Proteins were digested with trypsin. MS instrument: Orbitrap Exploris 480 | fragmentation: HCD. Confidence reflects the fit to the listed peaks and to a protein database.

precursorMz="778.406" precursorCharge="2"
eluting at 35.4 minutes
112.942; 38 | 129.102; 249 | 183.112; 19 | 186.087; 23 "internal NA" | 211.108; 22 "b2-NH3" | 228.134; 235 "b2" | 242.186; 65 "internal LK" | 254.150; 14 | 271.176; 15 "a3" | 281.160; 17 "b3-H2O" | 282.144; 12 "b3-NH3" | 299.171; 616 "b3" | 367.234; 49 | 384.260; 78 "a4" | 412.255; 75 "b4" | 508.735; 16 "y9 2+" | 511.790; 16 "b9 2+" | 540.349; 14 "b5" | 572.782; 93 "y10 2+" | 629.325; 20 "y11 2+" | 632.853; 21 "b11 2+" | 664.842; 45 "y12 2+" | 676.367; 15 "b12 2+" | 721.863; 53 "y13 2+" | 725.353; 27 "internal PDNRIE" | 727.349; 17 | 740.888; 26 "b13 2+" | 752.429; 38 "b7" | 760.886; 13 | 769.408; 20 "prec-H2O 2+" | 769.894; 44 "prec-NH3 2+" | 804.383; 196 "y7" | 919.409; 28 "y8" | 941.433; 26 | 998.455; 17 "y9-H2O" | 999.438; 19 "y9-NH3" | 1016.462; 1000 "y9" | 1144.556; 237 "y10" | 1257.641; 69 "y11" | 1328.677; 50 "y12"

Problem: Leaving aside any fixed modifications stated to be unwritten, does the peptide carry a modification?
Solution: No, nothing to report.

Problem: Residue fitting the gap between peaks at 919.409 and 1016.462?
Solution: They sit 97.053 apart, and that matches proline (P) (residue mass 97.053).

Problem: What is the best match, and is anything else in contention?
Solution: LNALKPDNRIESEG, probability 0.99

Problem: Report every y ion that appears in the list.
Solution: y7, y8, y9, y10, y11, y12 and y13.

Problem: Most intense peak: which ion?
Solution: m/z 1016.462: y9, the last 9 residues (PDNRIESEG), charge 1+.

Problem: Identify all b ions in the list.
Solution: b2, b3, b4, b5, b7, b9, b11, b12 and b13.